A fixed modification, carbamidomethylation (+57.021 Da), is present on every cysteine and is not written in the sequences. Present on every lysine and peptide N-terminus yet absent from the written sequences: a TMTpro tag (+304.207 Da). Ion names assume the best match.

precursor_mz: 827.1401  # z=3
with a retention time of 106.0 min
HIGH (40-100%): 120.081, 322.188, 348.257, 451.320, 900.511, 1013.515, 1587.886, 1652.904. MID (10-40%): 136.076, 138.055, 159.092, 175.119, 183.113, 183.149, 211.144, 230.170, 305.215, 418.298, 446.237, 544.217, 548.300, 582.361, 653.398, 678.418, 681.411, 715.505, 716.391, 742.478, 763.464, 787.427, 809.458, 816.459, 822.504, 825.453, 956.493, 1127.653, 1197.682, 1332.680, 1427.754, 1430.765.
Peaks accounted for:
136.08,imm Y
305.22,whole tag
451.32,y1
582.36,y2
653.40,y3
678.42,b3
816.46,y4
825.45,b4
956.49,b5
1013.52,b6
1127.65,y7
Potential peptides:
  M[Oxidation]LLM[Oxidation]MGLLLPLTYAMK: medium, 65%
  M[Oxidation]LLMM[Oxidation]GLLLPLTYAMK: very low, 35%
Precursor neutral mass: 2478.398 Da

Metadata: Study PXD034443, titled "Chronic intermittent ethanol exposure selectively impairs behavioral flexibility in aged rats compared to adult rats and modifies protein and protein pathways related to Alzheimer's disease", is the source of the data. The material is from Rattus norvegicus. Conditions of this sample: material: hippocampus; time: aged (70 weeks old at start); tmt mix: ethanol gavage and water gavage rats; fraction: 14. Enzymatic digestion was performed using trypsin. Instrument | Q Exactive HF.